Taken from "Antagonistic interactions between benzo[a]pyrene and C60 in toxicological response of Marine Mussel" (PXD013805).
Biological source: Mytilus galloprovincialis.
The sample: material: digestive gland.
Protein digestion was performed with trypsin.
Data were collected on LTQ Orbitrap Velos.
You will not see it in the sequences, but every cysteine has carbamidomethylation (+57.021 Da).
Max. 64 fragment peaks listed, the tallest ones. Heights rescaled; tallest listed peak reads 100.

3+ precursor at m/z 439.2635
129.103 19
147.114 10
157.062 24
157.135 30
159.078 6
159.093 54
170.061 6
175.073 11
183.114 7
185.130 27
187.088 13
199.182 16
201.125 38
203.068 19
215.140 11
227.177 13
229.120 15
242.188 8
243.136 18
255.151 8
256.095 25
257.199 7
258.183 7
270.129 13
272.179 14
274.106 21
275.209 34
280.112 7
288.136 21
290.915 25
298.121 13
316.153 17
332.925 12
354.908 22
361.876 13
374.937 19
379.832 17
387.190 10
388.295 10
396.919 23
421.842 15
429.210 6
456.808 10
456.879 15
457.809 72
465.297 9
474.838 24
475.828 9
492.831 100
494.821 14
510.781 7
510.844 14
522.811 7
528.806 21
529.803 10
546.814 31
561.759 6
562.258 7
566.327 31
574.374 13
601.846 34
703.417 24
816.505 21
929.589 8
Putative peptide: LASDLLEWIKK [firm, 99%]
Matched intensity: 35%
From protein: Actinin alpha (MGAL_10B074205, A0A8B6H3U1)
Peak annotations:
| m/z | ion |
|---|---|
| 129.103 | y1-H2O+ |
| 147.114 | y1+ |
| 157.135 | a2+ |
| 159.093 | immonium W |
| 185.130 | b2+ |
| 256.095 | internal ASD-H2O |
| 257.199 | y2-H2O+ |
| 258.183 | y2-NH3+ |
| 274.106 | internal ASD |
| 275.209 | y2+ |
| 316.153 | internal SDL |
| 387.190 | b4+ |
| 388.295 | y3+ |
| 465.297 | y7++ |
| 522.811 | y8++ |
| 566.327 | y9++ |
| 574.374 | y4+ |
| 601.846 | y10++ |
| 703.417 | y5+ |
| 816.505 | y6+ |
| 929.589 | y7+ |